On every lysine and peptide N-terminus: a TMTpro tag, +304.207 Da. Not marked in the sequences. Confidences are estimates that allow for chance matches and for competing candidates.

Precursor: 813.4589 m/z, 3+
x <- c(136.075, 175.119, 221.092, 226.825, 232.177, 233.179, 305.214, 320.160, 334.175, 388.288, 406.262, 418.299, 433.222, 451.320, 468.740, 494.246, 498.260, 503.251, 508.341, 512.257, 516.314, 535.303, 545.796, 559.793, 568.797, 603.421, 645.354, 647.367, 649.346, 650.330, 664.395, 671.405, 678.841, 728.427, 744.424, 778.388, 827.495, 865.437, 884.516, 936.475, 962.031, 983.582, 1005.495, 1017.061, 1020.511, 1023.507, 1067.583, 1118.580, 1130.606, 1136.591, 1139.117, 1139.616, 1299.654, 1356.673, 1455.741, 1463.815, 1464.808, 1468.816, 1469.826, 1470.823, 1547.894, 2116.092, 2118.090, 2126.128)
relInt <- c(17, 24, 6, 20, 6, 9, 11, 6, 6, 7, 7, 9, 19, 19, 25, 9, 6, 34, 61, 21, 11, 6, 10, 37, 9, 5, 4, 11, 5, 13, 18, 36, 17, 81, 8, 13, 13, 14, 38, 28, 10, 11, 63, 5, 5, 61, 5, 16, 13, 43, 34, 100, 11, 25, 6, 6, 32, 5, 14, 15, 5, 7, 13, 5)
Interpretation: TENELEEIKVELIDR - 90%
Modifications: only the fixed ones; Calculated mass: 2437.3561 Da; Error: -0.5 ppm; Matched intensity: 9%; Backbone bonds with an ion: 10 of 14
Fragment annotation:
  175.119 y1+
  778.388 b4+
  305.214 intact tag
  516.314 y4+
  962.031 b11++
  744.424 y6+
  406.262 b1+
  535.303 b2+
  1017.061 y14++
  1547.894 y10+
  1020.511 b6+
  649.346 b3+
  645.354 y5+

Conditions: Proteins were proteolysed with trypsin. The experiment used Orbitrap Fusion Lumos as its mass spectrometer.